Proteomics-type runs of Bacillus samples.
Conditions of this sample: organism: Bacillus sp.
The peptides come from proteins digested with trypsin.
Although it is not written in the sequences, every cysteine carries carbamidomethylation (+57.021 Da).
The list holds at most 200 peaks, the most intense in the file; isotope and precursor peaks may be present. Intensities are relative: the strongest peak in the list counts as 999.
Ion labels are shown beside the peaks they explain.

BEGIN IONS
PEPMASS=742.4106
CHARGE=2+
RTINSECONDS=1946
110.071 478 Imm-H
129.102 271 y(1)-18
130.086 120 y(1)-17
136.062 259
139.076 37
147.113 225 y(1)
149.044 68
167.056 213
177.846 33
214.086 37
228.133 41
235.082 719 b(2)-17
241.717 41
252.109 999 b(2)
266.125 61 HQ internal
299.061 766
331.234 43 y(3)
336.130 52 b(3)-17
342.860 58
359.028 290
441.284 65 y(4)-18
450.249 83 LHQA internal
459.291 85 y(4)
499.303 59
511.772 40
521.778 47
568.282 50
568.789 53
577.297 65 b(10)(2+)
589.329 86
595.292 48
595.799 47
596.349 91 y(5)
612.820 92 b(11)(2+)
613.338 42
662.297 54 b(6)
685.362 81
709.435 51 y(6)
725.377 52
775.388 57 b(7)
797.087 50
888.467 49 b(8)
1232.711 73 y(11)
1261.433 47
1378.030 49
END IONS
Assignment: NHTATHLLHQALK [near certain]
Mods: none
Chemical formula: C65H106N22O18
Calculated monoisotopic mass: 1482.8055 Da
Explained intensity: 59%
Bonds covered: 8 of 12
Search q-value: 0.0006
Observed mass: 1482.807 Da
Order taken from the database: N1-H2, T3-H6